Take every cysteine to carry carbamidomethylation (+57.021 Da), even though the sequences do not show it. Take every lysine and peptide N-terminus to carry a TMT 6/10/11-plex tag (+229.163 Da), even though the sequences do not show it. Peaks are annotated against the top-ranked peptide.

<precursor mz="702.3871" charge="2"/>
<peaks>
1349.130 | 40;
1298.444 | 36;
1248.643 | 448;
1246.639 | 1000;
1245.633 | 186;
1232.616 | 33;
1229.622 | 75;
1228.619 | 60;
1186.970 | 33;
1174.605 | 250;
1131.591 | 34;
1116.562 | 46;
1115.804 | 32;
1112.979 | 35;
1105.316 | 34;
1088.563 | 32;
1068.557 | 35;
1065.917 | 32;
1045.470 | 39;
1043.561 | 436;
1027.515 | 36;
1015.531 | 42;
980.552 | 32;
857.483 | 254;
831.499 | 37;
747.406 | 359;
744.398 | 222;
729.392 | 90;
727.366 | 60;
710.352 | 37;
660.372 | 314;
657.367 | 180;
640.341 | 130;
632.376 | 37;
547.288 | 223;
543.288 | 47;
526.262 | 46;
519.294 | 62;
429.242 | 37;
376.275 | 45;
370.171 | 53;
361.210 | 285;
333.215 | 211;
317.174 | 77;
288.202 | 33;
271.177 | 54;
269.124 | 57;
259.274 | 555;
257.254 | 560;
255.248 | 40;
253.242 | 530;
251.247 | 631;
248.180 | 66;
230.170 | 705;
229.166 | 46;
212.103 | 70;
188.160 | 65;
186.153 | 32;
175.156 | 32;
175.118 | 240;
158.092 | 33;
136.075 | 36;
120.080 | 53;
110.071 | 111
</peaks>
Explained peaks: [(175.12, "y1"), (288.20, "y2"), (657.37, "y6"), (744.40, "y7"), (857.48, "y8"), (429.24, "y8^2"), (1043.56, "y9"), (361.21, "b1"), (547.29, "b2"), (660.37, "b3"), (747.41, "b4"), (1116.56, "b8"), (158.09, "y1-17"), (271.18, "y2-17"), (543.29, "y5-17"), (640.34, "y6-17"), (727.37, "y7-17"), (729.39, "b4-18"), (333.22, "a1"), (519.29, "a2"), (632.38, "a3"), (269.12, "int PNG"), (370.17, "int PNGT"), (230.17, "intact tag")]
Proposed sequence: MWLSPNGTIR (firm)
Precursor mass error: +0.2 ppm
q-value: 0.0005
Measured neutral mass: 1402.760 Da
Order not shown by the fragments: P5-T8

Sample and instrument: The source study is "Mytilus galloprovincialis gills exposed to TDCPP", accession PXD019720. Sample from Mytilus galloprovincialis. Sample details: run type: fraction series; material: gills; mixed conditions: control, solvent control (acetone) and TDCPP 10 µg/L at 7 and 28 days; extract: high pH reversed-phase peptide fraction; fraction: fraction 8. Protease for the digest: trypsin. Measured on LTQ Orbitrap Elite.